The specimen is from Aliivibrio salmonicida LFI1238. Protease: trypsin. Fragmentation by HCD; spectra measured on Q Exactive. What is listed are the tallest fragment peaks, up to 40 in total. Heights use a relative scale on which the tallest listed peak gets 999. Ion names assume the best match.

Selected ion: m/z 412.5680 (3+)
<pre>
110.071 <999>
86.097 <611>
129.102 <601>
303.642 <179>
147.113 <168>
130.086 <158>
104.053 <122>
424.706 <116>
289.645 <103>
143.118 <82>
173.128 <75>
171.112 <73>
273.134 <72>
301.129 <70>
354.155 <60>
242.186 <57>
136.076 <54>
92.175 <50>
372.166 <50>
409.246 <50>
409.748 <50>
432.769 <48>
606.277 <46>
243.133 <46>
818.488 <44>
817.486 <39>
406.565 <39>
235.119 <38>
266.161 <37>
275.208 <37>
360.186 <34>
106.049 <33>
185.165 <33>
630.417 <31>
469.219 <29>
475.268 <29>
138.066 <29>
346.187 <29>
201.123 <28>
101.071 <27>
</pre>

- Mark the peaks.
  imm. L/I 86.097; imm. H 110.071; y1-H2O 129.102; y1-NH3 130.086; imm. Y 136.076; y1 147.113; internal-PH 235.119; internal-LK 242.186; internal-LE 243.133; a2 273.134; y2 275.208; b2 301.129; b5^2 303.642; b3-H2O 354.155; b6^2 360.186; b3 372.166; prec-H2O^3 406.565; b7^2 424.706; y7^2 432.769; b4 469.219; b5 606.277; y5 630.417

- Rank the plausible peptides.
  HYAPHLELKK (confidence 99%)

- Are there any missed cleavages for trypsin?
  Yes, 1: after K9.